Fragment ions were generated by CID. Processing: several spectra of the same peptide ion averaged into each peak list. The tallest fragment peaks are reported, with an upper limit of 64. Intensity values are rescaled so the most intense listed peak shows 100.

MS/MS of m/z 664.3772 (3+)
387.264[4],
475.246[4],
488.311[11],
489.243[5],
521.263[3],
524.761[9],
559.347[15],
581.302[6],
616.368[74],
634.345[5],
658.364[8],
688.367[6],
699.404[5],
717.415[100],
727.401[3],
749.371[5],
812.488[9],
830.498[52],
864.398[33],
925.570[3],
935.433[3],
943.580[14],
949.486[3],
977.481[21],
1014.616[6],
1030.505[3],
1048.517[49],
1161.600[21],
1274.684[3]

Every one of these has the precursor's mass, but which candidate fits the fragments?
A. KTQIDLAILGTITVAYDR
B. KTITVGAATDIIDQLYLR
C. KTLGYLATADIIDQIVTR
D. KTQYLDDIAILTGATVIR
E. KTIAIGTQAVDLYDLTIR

The answer is D.

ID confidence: high
Ions assigned: {"387.26": "y3", "488.31": "y4", "559.35": "y5", "616.37": "y6", "717.42": "y7", "830.50": "y8", "943.58": "y9", "1014.62": "y10", "521.26": "b4", "634.35": "b5", "749.37": "b6", "864.40": "b7", "977.48": "b8", "489.24": "b8^2+", "1048.52": "b9", "524.76": "b9^2+", "1161.60": "b10", "581.30": "b10^2+", "1274.68": "b11", "688.37": "b12^2+", "699.40": "y7-H2O", "812.49": "y8-H2O", "925.57": "y9-H2O", "727.40": "y14-NH3^2+", "1030.51": "b9-H2O", "949.49": "a8", "658.36": "precursor-H2O^3+"}